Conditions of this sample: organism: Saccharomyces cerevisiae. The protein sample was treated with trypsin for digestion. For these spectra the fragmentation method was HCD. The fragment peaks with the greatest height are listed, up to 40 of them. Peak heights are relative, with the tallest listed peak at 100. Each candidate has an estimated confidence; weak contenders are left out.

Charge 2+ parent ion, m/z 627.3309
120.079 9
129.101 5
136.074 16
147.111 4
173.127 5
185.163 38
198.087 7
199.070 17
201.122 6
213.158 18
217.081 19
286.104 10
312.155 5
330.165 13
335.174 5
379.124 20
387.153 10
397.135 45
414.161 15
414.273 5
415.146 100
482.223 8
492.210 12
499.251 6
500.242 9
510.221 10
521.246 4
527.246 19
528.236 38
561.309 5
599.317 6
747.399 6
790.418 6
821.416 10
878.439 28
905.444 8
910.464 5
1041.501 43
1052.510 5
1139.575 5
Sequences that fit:
* LVYGGGTTGLMGK (confidence 0.90)
Calculated mass: 1252.6486 Da; Mass error: -1.0 ppm; Matched intensity: 28%; Measured neutral mass: 1252.647 Da; Residues the ladder does not order: L1-V2, G5-L10, M11-G12
Ion assignments: [(129.101, "y1-H2O"), (136.074, "immonium Y"), (147.111, "y1"), (185.163, "a2"), (213.158, "b2"), (335.174, "y3"), (521.246, "y11(2+)"), (821.416, "y9"), (878.439, "y10"), (1041.501, "y11")]